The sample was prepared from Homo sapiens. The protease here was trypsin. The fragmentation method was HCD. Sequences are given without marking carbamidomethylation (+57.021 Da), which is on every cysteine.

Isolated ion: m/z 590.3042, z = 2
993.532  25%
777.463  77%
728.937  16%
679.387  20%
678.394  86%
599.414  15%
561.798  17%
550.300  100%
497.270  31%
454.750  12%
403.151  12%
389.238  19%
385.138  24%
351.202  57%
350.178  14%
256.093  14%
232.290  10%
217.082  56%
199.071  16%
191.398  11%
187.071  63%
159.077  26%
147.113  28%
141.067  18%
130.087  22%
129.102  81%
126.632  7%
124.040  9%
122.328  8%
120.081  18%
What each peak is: 120.08 [F immonium], 129.10 [y1-H2O], 130.09 [y1-NH3], 147.11 [y1], 159.08 [a2], 187.07 [b2], 199.07 [int. ES-H2O], 217.08 [int. ES], 256.09 [b3-H2O], 351.20 [y3], 385.14 [b4-H2O], 389.24 [y7++], 403.15 [b4], 497.27 [y9++], 550.30 [y5], 561.80 [y10++], 678.39 [y6], 777.46 [y7], 993.53 [y9]
Rank 1: GESEVKAQGFK
Assignment confidence: confident
Could also be: none
Mods: none
Elemental formula: C51H82N14O18
Calculated mass: 1178.5932 Da
Intensity explained: 84%
Cleavages seen: 7 of 10
Organism: Homo sapiens